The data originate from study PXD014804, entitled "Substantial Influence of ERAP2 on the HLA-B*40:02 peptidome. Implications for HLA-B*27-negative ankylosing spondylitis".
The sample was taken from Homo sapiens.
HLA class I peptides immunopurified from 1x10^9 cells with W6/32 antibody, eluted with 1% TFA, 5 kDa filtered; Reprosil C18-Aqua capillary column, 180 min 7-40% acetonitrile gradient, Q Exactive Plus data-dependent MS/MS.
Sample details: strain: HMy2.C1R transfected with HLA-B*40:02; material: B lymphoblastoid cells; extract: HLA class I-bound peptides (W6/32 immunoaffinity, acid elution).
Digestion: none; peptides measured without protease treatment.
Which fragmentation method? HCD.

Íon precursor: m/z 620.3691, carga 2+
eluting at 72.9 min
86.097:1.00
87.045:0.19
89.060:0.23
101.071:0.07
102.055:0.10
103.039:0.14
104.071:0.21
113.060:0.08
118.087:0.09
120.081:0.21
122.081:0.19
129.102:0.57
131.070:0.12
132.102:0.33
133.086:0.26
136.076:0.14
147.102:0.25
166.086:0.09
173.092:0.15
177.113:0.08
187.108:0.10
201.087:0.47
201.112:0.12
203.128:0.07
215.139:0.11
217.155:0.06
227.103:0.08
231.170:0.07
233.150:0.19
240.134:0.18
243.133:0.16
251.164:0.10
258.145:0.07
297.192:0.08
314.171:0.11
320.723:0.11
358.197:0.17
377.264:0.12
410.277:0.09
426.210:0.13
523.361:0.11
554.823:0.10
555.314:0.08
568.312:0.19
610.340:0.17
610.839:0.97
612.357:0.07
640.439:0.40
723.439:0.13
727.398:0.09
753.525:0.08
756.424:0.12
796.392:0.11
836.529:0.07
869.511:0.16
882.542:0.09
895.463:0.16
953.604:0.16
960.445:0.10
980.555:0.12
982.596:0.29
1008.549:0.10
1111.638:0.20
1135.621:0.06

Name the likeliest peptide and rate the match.
KELIERIPEL
Match confidence: 0.99

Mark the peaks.
86.10: L/I immonium, 102.06: E immonium, 132.10: y1, 240.13: b2-H2O, 243.13: y2-H2O, 258.15: b2, 358.20: y3, 554.82: b9^2, 756.42: y6, 869.51: y7, 882.54: b7, 982.60: y8, 1111.64: y9

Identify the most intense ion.
The peak at m/z 86.097 comes from L/I immonium, that is, the immonium ion of leucine or isoleucine.

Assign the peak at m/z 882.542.
The peak at m/z 882.542 is b7: the first 7 residues (KELIERI), charge 1+.